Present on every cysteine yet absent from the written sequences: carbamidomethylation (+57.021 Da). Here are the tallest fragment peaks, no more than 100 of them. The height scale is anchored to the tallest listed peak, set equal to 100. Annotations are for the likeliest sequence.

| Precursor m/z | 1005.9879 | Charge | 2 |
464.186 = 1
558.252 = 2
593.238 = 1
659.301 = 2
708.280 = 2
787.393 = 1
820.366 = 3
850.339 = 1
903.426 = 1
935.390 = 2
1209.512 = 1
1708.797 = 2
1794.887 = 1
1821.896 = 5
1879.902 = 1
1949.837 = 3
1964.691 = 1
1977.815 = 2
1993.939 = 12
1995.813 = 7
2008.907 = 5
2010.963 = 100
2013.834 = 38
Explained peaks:
b(7)+: 787.393
b(14)+: 1708.797
b(15)+: 1821.896
precursor+: 2010.963
Peptide: KVNESTQNWHQLENIGN (weak)
Neutral mass: 2009.961 Da

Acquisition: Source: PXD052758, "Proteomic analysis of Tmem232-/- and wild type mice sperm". This one is from Mus musculus. Sample conditions: material: sperm from caudal epididymis; time: 8 weeks old; multiplexed genotypes: Tmem232 knockout and wild type. Digestion protease: trypsin. Mass spectrometer used: timsTOF Pro. Multiply charged fragments may be listed at their singly charged m/z, since the data were charge-deconvoluted.